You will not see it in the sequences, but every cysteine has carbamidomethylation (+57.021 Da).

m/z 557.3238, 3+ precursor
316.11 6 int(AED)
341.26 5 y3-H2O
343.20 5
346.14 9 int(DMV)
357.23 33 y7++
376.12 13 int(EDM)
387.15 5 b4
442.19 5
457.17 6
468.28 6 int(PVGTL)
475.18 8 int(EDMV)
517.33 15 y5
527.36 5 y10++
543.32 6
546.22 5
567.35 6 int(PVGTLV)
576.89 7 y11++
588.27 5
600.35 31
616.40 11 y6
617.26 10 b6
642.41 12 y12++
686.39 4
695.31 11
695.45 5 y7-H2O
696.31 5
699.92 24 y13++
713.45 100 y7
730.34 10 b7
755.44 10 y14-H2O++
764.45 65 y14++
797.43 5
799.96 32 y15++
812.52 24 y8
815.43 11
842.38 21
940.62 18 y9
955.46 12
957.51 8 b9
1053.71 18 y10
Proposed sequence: AAEDMVLKVPVGTLVK (high)
Precursor error: +0.7 ppm | Share of listed intensity explained: 78% | Cleavages seen: 11 of 15 | Source protein: GTPase Obg (obg, Q1DC95) | Residues: 82-97 | Species: Myxococcus xanthus | Neutral mass: 1668.950 Da | Stretches of unproven order: G12-K16

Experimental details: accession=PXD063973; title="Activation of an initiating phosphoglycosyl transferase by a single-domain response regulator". The sample comes from Myxococcus xanthus DK 1622. Sample conditions: strain: DK1622 background; material: cells. Proteolysis was carried out with trypsin. Note that the data were acquired on Orbitrap Exploris 480 with HCD fragmentation.